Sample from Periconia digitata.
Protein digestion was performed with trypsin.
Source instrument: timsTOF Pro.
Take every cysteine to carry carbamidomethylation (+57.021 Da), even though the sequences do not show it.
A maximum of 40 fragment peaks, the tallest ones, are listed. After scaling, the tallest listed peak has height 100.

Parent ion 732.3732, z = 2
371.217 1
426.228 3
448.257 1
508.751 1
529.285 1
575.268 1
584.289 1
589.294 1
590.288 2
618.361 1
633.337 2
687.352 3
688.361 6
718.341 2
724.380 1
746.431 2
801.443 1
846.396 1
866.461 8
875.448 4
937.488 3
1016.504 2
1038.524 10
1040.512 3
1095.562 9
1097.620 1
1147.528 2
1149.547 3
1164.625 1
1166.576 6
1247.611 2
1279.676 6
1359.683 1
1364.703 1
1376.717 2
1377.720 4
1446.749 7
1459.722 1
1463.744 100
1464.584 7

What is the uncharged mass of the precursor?
Taking the proton mass 1.00728 off the m/z and then multiplying by 2 gives 1462.732 Da.

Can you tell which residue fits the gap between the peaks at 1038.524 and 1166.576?
That is a gap of 128.052, so it matches glutamine (Q) (residue mass 128.059).

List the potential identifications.
SPIQYEQAVMVAK 0.99

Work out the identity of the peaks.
{"1463.744": "precursor", "1038.524": "y(9)", "1166.576": "y(10)", "1279.676": "y(11)", "1377.720": "y(12) isotope", "1149.547": "y(10)-NH3", "426.228": "b(4)", "746.431": "y(7)", "1376.717": "y(12)", "718.341": "b(6)", "1147.528": "b(10)", "1016.504": "b(9)", "1359.683": "y(12)-NH3", "448.257": "y(4)", "618.361": "y(6)", "846.396": "b(7)", "589.294": "b(5)"}

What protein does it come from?
Uncharacterized protein (PDIGIT_LOCUS9981, A0A9W4XQB8), residues 140 to 152.

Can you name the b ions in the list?
b4, b5, b6, b7, b9 and b10.